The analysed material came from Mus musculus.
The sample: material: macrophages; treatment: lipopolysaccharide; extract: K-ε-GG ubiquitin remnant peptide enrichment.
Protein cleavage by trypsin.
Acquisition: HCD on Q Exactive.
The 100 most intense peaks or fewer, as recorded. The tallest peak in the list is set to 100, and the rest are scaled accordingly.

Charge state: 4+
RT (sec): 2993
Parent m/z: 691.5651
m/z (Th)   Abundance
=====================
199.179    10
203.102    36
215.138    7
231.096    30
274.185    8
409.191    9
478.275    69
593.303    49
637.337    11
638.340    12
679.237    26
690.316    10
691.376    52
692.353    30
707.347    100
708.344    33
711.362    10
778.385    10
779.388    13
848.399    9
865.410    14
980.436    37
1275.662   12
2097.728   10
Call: TEM[Oxidation]DWVLK[GG]HSGPNSADSANDGFVR
Match confidence: 0.90
Other possibilities: none found
Precursor mass error: -1.5 ppm | Protein: Heterogeneous nuclear ribonucleoprotein F (Hnrnpf, Q9Z2X1) | Neutral mass: 2762.231 Da | Order not shown by the fragments: T1-E2, M3-W5, V6-A15, G21-F22, V23-R24
Matched peaks:
* 274.185 = y2
* 478.275 = y4
* 593.303 = y5
* 707.347 = y6
* 778.385 = y7
* 865.410 = y8
* 980.436 = y9
* 231.096 = b2
* 679.237 = b5
* 203.102 = a2
* 708.344 = y6 iso1